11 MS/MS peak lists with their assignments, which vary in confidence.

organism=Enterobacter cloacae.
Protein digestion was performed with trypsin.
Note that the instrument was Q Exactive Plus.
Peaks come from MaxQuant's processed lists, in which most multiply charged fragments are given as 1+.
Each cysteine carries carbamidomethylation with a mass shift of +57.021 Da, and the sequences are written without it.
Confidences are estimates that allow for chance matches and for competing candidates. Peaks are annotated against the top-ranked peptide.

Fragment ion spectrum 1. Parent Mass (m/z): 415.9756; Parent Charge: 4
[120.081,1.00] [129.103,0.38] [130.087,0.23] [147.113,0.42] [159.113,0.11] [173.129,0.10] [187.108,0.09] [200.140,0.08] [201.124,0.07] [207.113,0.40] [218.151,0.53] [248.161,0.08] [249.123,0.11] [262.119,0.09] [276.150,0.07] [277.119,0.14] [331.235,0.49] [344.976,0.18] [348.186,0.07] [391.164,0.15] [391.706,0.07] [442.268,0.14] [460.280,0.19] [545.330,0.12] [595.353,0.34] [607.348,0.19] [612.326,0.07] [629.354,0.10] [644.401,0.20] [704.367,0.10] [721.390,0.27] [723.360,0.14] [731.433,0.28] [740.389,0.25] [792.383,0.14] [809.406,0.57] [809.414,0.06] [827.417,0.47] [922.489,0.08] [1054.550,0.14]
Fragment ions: 120.08 is immonium F; 809.41 is b7-H2O; 218.15 is y2; 331.24 is y3; 827.42 is b7; 147.11 is y1; 129.10 is y1-H2O; 721.39 is y6; 740.39 is b6; 130.09 is y1-NH3; 460.28 is y4; 607.35 is y5; 391.16 is NFE internal; 442.27 is y4-H2O; 1054.55 is b9; 723.36 is b6-NH3; 277.12 is FE internal; 249.12 is FE-CO internal; 704.37 is y6-NH3; 262.12 is NF internal; 200.14 is y2-H2O; 922.49 is b8-H2O; 201.12 is y2-NH3; 612.33 is b5
Candidate: KHQFAQSLNFEIAK, 99%
Modifications: none
Calculated monoisotopic mass: 1659.8733 Da

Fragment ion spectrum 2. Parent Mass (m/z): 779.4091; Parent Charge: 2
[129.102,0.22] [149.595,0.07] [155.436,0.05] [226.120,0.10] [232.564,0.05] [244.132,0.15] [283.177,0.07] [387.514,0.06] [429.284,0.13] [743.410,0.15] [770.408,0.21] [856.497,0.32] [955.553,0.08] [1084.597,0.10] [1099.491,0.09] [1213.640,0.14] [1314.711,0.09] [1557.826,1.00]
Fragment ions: 1557.83 is parent; 856.50 is y8; 129.10 is y1-H2O; 770.41 is parent-H2O^2; 244.13 is b2; 743.41 is y7; 1213.64 is y11; 429.28 is y4; 1084.60 is y10; 226.12 is b2-H2O; 1314.71 is y12; 955.55 is y9; 283.18 is PGK internal
Candidate: DKTEEVIAENPGKK, 99%
Modifications: none
Calculated monoisotopic mass: 1556.8046 Da

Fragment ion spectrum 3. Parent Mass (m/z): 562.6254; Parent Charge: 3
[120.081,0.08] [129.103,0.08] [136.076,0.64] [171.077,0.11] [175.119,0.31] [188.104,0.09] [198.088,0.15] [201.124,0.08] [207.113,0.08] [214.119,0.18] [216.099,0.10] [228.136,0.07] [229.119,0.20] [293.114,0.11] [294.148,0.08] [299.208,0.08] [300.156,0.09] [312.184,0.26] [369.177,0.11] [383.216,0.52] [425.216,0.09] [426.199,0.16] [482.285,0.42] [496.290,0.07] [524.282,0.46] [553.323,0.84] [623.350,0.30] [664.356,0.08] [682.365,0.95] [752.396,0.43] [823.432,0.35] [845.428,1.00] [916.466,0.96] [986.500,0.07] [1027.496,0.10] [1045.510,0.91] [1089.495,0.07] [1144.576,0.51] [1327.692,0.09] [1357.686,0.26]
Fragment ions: 845.43 is y7; 916.47 is y8; 682.37 is y6; 1045.51 is y9; 553.32 is y5; 136.08 is immonium Y; 383.22 is y3; 1144.58 is y10; 524.28 is b6-H2O; 752.40 is b8-H2O; 482.29 is y4; 823.43 is b9-H2O; 175.12 is y1; 623.35 is b7-H2O; 1357.69 is y13; 229.12 is VE internal; 214.12 is GGV internal; 426.20 is b5-NH3; 198.09 is b2-H2O; 369.18 is b4-NH3; 293.11 is YE internal; 216.10 is b2; 1027.50 is y9-H2O; 300.16 is VEA internal; 425.22 is b5-H2O; 188.10 is a2; 201.12 is SL internal; 664.36 is y6-H2O; 228.14 is LGG internal; 986.50 is b10-H2O
Candidate: QSLGGVVEAYEAVAHR, 99%
Modifications: none
Calculated monoisotopic mass: 1684.8533 Da

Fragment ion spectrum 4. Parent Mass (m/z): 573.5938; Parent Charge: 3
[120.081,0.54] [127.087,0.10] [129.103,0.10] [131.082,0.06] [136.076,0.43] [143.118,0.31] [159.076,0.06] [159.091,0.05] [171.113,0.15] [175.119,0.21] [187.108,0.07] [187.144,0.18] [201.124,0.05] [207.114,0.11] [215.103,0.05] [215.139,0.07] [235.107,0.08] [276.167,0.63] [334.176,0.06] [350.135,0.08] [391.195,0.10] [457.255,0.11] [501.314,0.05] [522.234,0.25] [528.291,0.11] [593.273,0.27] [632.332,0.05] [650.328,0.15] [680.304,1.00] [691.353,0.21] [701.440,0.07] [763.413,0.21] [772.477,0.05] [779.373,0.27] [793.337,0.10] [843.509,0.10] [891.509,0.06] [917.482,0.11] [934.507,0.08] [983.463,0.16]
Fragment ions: 680.30 is y6; 276.17 is y2; 120.08 is immonium F; 136.08 is immonium Y; 143.12 is a2; 779.37 is y7; 593.27 is y5; 522.23 is y4; 175.12 is y1; 983.46 is y9; 171.11 is b2; 207.11 is YA-CO internal; 793.34 is b8; 391.20 is y3; 235.11 is YA internal; 350.14 is YAD internal; 187.11 is VS internal; 131.08 is SA-CO internal; 159.08 is SA internal; 334.18 is b3
Candidate: AVYADSEGFVSAMDTR, 99%
Modifications: none
Calculated monoisotopic mass: 1717.7618 Da

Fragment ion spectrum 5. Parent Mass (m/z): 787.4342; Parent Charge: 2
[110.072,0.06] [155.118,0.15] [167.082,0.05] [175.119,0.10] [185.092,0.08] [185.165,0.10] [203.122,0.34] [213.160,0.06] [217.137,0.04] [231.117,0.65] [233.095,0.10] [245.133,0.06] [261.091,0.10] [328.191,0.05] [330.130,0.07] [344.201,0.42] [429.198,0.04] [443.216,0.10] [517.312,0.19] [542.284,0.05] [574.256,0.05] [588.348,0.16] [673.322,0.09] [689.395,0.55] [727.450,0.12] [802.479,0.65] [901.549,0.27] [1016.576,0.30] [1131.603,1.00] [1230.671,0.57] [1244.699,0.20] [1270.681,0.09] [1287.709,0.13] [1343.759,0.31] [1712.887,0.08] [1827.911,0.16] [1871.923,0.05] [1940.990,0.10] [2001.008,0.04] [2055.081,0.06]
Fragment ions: 1131.60 is y11; 231.12 is b2; 802.48 is y8; 1230.67 is y12; 689.40 is y7; 344.20 is b3; 203.12 is a2; 1343.76 is y13; 1016.58 is y10; 901.55 is y9; 517.31 is y5; 588.35 is y6; 443.22 is LVDD internal; 175.12 is y1; 185.17 is LV-CO internal; 673.32 is b6; 330.13 is VDD internal; 245.13 is ML internal; 213.16 is LV internal; 217.14 is ML-CO internal; 429.20 is VDDV internal
Candidate: VMLVDDVITAGTAIR, 99%
Modifications: none
Calculated monoisotopic mass: 1572.8545 Da

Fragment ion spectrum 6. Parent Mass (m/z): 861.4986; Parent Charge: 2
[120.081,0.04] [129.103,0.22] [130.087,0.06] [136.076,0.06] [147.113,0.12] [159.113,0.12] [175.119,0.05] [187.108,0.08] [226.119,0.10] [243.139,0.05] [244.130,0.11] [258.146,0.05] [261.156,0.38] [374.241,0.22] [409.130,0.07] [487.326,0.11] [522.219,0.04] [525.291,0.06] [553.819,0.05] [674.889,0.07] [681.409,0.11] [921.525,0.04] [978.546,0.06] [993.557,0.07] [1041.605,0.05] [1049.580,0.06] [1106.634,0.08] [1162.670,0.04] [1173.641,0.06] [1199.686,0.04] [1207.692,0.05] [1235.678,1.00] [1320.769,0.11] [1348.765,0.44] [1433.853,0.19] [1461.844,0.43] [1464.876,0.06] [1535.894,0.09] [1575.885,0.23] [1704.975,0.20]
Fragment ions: 1235.68 is b12; 1348.77 is b13; 1461.84 is b14; 261.16 is y2; 1575.89 is b15; 129.10 is y1-H2O; 374.24 is y3; 1433.85 is a14; 159.11 is a2; 147.11 is y1; 681.41 is b7; 244.13 is y2-NH3; 487.33 is y4; 1320.77 is a13; 226.12 is AGP internal; 1535.89 is y14; 187.11 is b2; 1106.63 is b11; 993.56 is b10; 674.89 is b13^2; 130.09 is y1-NH3; 1041.61 is y9; 553.82 is b11^2; 258.15 is b3
Candidate: SVAGPLRPSQLEILNK, 99%
Modifications: none
Calculated monoisotopic mass: 1720.9836 Da

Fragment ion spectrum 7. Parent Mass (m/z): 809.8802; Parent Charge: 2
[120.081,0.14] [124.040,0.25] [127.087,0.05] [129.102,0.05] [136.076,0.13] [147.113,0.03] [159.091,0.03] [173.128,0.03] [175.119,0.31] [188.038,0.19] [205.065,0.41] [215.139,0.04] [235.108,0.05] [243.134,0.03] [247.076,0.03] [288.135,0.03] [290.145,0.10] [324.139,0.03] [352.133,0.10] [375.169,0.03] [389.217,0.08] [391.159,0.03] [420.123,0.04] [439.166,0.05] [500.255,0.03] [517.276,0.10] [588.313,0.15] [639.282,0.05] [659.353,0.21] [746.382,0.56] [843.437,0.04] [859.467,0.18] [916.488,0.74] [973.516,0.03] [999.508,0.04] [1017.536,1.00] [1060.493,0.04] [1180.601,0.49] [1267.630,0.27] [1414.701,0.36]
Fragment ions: 1017.54 is y10; 916.49 is y9; 746.38 is y7; 1180.60 is y11; 205.07 is b2; 1414.70 is y13; 175.12 is y1; 1267.63 is y12; 659.35 is y6; 859.47 is y8; 588.31 is y5; 120.08 is immonium F; 136.08 is immonium Y; 517.28 is y4; 352.13 is b3; 290.15 is y2; 389.22 is y3; 235.11 is FS internal; 439.17 is b4; 639.28 is b6-CH4SO; 375.17 is b4-CH4SO; 288.14 is b3-CH4SO; 324.14 is a3
Candidate: GM[Oxidation]FSYTGLSAAQVDR, 99%
Modifications: oxidation on M2
Calculated monoisotopic mass: 1617.7457 Da

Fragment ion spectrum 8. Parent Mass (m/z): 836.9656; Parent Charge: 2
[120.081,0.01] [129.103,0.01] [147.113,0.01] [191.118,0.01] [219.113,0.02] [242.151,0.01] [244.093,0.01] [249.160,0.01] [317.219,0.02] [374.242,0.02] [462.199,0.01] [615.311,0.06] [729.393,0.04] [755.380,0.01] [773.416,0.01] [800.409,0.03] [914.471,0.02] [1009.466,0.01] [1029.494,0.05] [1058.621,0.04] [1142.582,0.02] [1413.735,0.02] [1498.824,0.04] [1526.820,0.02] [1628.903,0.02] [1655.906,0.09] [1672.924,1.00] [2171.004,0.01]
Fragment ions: 1672.92 is parent; 615.31 is b5; 1498.82 is a14; 1058.62 is y10; 800.41 is y8-NH3; 374.24 is y4; 1526.82 is b14; 317.22 is y3; 1413.74 is b13; 129.10 is y1-H2O; 147.11 is y1
Candidate: TRELDKLENSLGGIK, 90%
Modifications: none
Calculated monoisotopic mass: 1671.9155 Da

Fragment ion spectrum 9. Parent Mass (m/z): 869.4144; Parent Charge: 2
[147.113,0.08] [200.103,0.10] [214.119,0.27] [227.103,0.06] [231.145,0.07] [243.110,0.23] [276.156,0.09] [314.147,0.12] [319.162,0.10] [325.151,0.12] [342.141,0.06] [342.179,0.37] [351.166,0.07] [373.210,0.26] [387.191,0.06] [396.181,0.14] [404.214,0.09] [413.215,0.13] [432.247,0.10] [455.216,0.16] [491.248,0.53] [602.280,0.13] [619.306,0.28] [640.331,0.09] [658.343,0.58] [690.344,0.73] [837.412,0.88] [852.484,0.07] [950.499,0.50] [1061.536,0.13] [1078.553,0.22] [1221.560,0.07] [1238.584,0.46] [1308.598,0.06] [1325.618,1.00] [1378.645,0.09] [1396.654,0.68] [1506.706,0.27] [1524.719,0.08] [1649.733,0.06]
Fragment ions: 1325.62 is y11; 837.41 is y7; 690.34 is y6; 1396.65 is y12; 491.25 is y4; 950.50 is y8; 1238.58 is y10; 342.18 is b3; 619.31 is y5; 214.12 is b2; 1506.71 is y13-H2O; 243.11 is NQ internal; 1078.55 is y9; 413.22 is b4; 602.28 is y5-NH3; 1061.54 is y9-NH3; 314.15 is NQA internal; 325.15 is b3-NH3; 200.10 is QA internal; 404.21 is y3; 1378.65 is y12-H2O; 276.16 is y2; 1524.72 is y13; 147.11 is y1; 1221.56 is y10-NH3; 1308.60 is y11-NH3; 387.19 is y3-NH3
Candidate: VNQASCQLFAQSQEK, 99%
Modifications: only the fixed ones
Calculated monoisotopic mass: 1736.8152 Da

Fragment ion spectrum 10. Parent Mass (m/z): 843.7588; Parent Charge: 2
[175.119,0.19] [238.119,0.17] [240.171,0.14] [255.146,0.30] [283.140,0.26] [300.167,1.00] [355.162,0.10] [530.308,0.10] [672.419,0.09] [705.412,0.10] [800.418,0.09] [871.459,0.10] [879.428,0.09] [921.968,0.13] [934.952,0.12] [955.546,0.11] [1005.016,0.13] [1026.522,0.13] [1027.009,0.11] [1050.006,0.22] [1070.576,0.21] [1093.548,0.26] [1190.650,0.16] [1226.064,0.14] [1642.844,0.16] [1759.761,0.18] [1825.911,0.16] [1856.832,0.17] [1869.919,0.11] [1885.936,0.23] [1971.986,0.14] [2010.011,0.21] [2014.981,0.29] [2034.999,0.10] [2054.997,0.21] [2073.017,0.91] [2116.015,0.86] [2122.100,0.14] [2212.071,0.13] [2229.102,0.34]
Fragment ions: none
Candidate: no reliable match

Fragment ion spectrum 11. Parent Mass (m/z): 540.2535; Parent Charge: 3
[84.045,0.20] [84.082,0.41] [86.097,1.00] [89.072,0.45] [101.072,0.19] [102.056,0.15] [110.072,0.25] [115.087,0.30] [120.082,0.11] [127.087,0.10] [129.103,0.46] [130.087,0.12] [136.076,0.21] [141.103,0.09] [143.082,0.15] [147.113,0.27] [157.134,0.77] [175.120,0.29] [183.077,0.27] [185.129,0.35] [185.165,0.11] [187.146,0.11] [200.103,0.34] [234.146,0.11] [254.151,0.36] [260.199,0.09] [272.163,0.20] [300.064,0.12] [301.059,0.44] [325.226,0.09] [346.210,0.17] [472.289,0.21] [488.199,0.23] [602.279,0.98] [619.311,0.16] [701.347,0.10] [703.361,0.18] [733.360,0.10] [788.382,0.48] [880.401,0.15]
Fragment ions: none
Candidate: unidentified